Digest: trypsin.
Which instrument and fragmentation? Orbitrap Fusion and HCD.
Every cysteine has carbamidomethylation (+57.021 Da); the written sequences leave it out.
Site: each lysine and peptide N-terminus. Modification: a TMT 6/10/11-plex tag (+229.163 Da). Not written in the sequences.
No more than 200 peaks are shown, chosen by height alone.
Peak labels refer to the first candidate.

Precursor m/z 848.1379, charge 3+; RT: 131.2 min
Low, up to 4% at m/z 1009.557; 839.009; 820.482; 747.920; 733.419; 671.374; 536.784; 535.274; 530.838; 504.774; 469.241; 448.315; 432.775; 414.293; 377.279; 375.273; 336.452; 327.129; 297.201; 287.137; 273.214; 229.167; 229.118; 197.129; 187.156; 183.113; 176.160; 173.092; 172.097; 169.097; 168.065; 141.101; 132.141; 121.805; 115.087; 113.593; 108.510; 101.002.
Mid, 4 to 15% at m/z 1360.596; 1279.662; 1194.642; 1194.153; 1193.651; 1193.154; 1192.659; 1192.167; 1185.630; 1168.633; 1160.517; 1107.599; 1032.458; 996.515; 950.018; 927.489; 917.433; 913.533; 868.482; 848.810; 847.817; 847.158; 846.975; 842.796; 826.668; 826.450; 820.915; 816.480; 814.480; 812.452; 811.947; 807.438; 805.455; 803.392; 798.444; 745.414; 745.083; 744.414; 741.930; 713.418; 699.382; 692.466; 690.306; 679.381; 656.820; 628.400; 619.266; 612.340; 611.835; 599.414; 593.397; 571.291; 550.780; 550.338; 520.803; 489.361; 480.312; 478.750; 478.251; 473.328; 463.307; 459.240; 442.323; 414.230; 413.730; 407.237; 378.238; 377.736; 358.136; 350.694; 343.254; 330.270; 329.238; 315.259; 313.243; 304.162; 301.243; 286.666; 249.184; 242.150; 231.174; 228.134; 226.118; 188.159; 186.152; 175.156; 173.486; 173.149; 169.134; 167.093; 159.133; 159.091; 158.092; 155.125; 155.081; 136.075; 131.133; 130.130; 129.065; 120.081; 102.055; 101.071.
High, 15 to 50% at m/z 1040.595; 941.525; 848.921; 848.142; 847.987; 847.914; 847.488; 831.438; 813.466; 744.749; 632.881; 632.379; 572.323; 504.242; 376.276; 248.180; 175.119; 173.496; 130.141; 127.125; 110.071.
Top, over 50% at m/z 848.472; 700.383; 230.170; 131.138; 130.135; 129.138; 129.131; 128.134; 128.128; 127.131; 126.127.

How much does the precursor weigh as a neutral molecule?
Evaluating 3 × (m/z − 1.00728) gives 2541.392 Da.

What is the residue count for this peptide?
Its length is 15 residues.

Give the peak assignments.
[(376.276, "y1"), (463.307, "y2"), (550.338, "y3"), (679.381, "y4"), (807.438, "y5"), (1279.662, "y9"), (1107.599, "y14^2"), (329.238, "b1"), (442.323, "b2"), (628.400, "b3"), (632.379, "b6^2"), (811.947, "b9^2"), (868.482, "b10^2"), (301.243, "a1"), (848.142, "precursor^3"), (101.071, "imm. Q"), (102.055, "imm. E"), (136.075, "imm. Y"), (159.091, "imm. W"), (230.170, "cleaved tag"), (126.127, "tag reporter"), (127.125, "tag reporter"), (127.131, "tag reporter"), (128.128, "tag reporter"), (128.134, "tag reporter"), (129.131, "tag reporter"), (129.138, "tag reporter"), (130.130, "tag reporter"), (130.135, "tag reporter"), (130.141, "tag reporter"), (131.133, "tag reporter"), (131.138, "tag reporter"), (132.141, "tag reporter+i"), (231.174, "cleaved tag+i"), (377.279, "y1+i"), (632.881, "b6^2+i"), (812.452, "b9^2+i"), (848.472, "precursor^3+i"), (848.810, "precursor^3+2i")]

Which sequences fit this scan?
VLWYKDETEIQESSK (firm, 99%)

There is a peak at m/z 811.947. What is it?
The peak at m/z 811.947 is assigned to b9^2, which represents the first 9 residues (VLWYKDETE), charge 2+.

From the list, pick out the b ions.
b1, b2, b3, b6, b9 and b10.

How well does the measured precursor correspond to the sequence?
From the calculated m/z, 848.1384, an error of -0.6 ppm follows.